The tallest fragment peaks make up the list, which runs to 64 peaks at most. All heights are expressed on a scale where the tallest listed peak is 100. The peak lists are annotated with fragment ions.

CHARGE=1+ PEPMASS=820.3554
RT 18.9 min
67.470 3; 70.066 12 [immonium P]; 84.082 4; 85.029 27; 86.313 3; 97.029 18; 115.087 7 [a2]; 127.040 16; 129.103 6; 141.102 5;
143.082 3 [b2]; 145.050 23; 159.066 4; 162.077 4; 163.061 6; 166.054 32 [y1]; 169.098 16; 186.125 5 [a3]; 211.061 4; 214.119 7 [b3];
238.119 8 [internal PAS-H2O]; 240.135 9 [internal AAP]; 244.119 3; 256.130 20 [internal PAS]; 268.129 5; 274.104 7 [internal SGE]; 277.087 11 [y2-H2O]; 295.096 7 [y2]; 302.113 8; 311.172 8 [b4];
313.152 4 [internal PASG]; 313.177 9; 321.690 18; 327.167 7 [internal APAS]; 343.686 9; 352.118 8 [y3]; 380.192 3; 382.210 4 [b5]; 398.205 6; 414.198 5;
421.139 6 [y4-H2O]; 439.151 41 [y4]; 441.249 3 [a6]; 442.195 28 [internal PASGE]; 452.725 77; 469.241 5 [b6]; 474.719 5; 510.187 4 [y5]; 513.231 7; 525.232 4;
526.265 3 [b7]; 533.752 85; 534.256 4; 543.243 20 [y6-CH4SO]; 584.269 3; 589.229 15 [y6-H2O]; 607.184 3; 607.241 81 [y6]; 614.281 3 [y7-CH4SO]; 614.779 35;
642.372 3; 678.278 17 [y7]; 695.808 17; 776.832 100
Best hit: AAAPASGEM[Oxidation]
ID confidence: secure
Calculated monoisotopic mass: 819.3433 Da; Matched intensity: 41%; Protein: Ankyrin repeat and LEM domain-containing protein 2 (ANKLE2, Q86XL3); Organism: Homo sapiens; Observed mass: 819.348 Da

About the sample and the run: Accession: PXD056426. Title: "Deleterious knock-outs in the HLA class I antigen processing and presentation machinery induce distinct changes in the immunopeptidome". The origin of the sample is Homo sapiens. Protease: none. Mass spectrometer Q Exactive HF, fragmentation HCD.